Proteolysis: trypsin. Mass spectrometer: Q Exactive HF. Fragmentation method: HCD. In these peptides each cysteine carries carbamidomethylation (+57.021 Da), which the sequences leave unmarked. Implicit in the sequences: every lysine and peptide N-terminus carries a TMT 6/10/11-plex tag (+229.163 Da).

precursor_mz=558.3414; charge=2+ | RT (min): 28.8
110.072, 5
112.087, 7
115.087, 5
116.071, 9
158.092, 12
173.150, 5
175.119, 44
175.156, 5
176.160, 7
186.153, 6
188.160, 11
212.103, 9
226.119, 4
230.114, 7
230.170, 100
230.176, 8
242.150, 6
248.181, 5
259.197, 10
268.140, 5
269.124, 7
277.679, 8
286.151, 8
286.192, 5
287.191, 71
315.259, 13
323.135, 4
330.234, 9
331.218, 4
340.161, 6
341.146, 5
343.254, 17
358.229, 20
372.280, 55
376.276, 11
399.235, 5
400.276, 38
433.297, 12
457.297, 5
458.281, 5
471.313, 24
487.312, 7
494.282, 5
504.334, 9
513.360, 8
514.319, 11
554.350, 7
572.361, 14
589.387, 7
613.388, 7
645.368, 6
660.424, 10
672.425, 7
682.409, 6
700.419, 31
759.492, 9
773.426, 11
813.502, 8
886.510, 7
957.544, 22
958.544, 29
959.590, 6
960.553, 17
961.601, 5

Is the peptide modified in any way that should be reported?
None.

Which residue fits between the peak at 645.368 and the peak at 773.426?
Difference 128.058, in line with glutamine (Q) (residue mass 128.059).

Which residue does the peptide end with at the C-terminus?
Arginine (R).

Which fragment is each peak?
R-NH3 immonium (112.087), y1-NH3 (158.092), y1 (175.119), whole tag (230.170), y2-NH3 (286.151), a1 (315.259), b1 (343.254), y3-NH3 (399.235), b2 (471.313), b3-H2O (554.350), b3 (572.361), y5 (645.368), a4 (672.425), b4-H2O (682.409), b4 (700.419), y6 (773.426), b5 (813.502)

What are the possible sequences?
IQTQLQR
Confidence: very strong